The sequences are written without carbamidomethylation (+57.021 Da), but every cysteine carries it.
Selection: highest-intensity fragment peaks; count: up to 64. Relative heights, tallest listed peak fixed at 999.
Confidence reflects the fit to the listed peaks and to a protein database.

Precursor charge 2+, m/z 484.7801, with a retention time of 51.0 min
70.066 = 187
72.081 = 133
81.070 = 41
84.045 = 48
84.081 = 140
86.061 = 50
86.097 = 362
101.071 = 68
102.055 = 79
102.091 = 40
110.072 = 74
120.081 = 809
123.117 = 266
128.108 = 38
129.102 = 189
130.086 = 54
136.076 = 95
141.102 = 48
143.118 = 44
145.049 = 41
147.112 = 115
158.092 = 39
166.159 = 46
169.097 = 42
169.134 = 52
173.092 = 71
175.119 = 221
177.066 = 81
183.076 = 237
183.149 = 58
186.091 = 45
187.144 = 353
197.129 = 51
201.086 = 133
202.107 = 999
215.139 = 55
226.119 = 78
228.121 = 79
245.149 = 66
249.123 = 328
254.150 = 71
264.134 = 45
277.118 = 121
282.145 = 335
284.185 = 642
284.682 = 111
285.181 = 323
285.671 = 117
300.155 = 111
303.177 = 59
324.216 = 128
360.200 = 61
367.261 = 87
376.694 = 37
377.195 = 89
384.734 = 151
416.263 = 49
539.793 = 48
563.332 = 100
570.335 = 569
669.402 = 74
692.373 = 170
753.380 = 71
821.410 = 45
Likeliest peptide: (+42.01)-ASVVPLGAGR, probability 0.80
Fragment assignments:
175.119: y1
303.177: y3
360.200: y4
570.335: y6
285.671: y6++
669.402: y7
201.086: b2
300.155: b3
158.092: y1-NH3
183.076: b2-H2O
282.145: b3-H2O
86.061: a1
173.092: a2
70.066: imm. P
72.081: imm. V
86.097: imm. L/I

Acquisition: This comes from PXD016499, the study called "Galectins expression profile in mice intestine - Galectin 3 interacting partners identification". The sample derives from Mus musculus. Jejunum enterocyte lysates (Triton X-100/NP40); lactose-agarose pull-down with on-bead trypsin/LysC digestion, or Gal3-His Ni-NTA pull-down, SDS-PAGE band, in-gel digestion, StageTip desalting; nanoLC-MS/MS on Q Exactive HF-X or Orbitrap Fusion. Sample details: strain: C57BL/6; material: jejunum enterocytes. Protease used: trypsin. Precursor fragmentation: HCD.